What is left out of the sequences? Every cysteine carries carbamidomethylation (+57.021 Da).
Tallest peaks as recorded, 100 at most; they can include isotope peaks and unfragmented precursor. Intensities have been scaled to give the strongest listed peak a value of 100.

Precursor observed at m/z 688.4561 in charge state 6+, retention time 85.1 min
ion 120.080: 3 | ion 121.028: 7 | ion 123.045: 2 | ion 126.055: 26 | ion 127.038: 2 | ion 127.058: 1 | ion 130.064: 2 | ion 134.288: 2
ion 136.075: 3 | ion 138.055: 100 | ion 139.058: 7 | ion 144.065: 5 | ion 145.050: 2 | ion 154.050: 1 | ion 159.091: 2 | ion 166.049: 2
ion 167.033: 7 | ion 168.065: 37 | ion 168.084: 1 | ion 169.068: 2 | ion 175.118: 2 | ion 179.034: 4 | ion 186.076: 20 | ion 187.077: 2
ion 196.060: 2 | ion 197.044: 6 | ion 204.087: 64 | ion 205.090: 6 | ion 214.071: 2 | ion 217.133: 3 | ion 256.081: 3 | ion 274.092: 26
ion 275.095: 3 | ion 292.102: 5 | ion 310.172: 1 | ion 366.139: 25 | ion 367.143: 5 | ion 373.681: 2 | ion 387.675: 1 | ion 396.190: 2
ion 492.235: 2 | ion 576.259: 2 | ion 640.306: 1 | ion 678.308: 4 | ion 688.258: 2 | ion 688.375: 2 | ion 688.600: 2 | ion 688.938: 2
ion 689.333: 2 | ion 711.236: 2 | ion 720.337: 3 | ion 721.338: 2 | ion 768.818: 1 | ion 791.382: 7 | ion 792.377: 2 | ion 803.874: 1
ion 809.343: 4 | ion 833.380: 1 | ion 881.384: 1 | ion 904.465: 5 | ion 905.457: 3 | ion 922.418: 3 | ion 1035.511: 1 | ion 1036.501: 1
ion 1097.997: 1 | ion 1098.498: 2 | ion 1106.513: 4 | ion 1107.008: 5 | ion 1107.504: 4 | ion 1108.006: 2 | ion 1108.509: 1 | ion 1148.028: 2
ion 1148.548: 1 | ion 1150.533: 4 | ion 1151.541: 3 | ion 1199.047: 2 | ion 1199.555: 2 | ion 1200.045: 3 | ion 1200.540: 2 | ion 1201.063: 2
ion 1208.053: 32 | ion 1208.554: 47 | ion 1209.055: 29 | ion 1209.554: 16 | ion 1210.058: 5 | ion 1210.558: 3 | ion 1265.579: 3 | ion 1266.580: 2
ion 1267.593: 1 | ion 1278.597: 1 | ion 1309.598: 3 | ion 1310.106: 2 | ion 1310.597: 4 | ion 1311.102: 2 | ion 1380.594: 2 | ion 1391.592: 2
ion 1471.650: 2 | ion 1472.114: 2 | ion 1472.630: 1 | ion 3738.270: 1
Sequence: YRGTAGNALMDGASQLMGEN[+1913.6770]R, probable, 90%
PTMs: an N-glycan of composition HexNAc4Hex5NeuAc1 on N20; Chemical formula: C162H265N35O85S2; Theoretical neutral mass: 4124.6931 Da; Precursor mass error: -0.0 ppm; Share of listed intensity explained: 75%; Backbone bonds with an ion: 8 of 20; Taxon: Homo sapiens
Ions assigned:
m/z 138.06: HexNAc fragment
m/z 204.09: HexNAc
m/z 1208.55: Y1++ 13C
m/z 168.07: HexNAc-2H2O
m/z 1208.05: Y1++
m/z 1209.06: Y1++ 13C2
m/z 274.09: NeuAc-H2O
m/z 366.14: HexHexNAc
m/z 186.08: HexNAc-H2O
m/z 1209.55: Y1++ 13C3
m/z 139.06: HexNAc fragment 13C
m/z 791.38: b8
m/z 205.09: HexNAc 13C
m/z 292.10: NeuAc
m/z 1107.01: Y0++ 13C
m/z 144.07: HexNAc fragment
m/z 904.47: b9
m/z 367.14: HexHexNAc 13C
m/z 1107.50: Y0++ 13C2
m/z 1106.51: Y0++
m/z 1150.53: b11
m/z 1310.60: Y2++ 13C2
m/z 720.34: b7
m/z 1309.60: Y2++
m/z 275.10: NeuAc-H2O 13C
m/z 1151.54: b11 13C
m/z 136.08: Y immonium
m/z 1310.11: Y2++ 13C
m/z 1108.01: Y0++ 13C3
m/z 169.07: HexNAc-2H2O 13C
m/z 1471.65: Y4++
m/z 1311.10: Y2++ 13C3
m/z 187.08: HexNAc-H2O 13C
m/z 175.12: y1
m/z 396.19: b8++
m/z 721.34: b7 13C
m/z 1035.51: b10
m/z 803.87: b16++
m/z 387.68: b8-NH3++
m/z 1278.60: b13

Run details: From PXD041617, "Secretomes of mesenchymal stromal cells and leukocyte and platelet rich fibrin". The sample was sourced from Homo sapiens. Recorded for this sample: material: L-PRF conditioned medium; extract: conditioned medium, 3 kDa ultrafiltration. The sample was digested using trypsin. Spectra were acquired by HCD fragmentation; the instrument was LTQ Orbitrap Elite.